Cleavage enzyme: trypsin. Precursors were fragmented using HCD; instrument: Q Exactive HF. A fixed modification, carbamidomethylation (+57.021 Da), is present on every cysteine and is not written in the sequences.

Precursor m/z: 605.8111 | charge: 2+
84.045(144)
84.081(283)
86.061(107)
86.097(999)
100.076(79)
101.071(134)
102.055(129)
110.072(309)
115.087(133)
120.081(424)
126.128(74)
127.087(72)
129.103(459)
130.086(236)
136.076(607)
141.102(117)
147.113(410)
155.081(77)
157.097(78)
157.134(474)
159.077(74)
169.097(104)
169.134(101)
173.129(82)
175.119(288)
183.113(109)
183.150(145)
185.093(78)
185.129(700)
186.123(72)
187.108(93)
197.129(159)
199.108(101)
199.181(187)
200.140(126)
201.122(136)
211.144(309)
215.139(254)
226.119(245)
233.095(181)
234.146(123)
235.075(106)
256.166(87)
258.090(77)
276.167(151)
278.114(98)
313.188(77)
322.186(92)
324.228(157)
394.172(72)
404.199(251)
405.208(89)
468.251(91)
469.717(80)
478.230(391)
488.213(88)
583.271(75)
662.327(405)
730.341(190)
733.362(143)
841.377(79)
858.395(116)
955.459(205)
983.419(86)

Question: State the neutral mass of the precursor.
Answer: 1209.608 Da; that is (m/z − 1.00728) times 2.

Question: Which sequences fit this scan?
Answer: ALAPQFDAYSK (99%)

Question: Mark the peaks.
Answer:
- immonium L/I, 86.097
- b2, 185.129
- immonium Y, 136.076
- a2, 157.134
- y1-H2O, 129.103
- immonium F, 120.081
- y1, 147.113
- y8 2+, 478.230
- immonium K-NH3, 84.081
- internal PQ, 226.119
- y1-NH3, 130.086
- y8, 955.459
- y6, 730.341
- immonium Q-NH3, 84.045
- immonium Q, 101.071
- y2, 234.146
- internal AP-CO, 141.102
- y7, 858.395
- internal AP, 169.097
- y4, 468.251
- internal PQFD, 488.213
- b3, 256.166
- y8-NH3 2+, 469.717
- y7-NH3, 841.377
- y5, 583.271